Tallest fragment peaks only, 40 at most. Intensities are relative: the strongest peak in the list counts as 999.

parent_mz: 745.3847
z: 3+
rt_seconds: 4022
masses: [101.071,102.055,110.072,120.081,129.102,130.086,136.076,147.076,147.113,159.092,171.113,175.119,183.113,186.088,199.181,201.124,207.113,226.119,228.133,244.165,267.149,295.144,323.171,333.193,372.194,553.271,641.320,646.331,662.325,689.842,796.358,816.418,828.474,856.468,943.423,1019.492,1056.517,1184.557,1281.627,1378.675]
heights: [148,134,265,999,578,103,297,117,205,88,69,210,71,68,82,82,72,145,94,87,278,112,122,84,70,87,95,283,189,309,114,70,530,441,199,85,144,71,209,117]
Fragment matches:
m/z 101.071: Q immonium
m/z 102.055: E immonium
m/z 120.081: F immonium
m/z 136.076: Y immonium
m/z 175.119: y1
m/z 226.119: int PQ
m/z 323.171: int PPQ
m/z 372.194: b7^2
m/z 553.271: y4
m/z 641.320: y10^2
m/z 646.331: b6
m/z 689.842: y11^2
m/z 796.358: y6
m/z 828.474: a8
m/z 856.468: b8
m/z 943.423: y7
m/z 1056.517: y8
m/z 1184.557: y9
m/z 1281.627: y10
m/z 1378.675: y11
Top candidate: RPATGYPLPPQIFNESQYR
Estimated confidence: secure
Matched intensity: 63%
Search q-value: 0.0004
Order taken from the database: R1-Y6, N14-E15, S16-Y18

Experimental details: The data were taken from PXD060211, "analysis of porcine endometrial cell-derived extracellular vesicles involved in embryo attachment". Sample source (organism): Sus scrofa domesticus. Sample conditions: strain: primary endometrial cells; material: extracellular vesicles from cell culture medium; medium: DMEM without fetal bovine serum. Protease: trypsin. Source instrument: Q Exactive.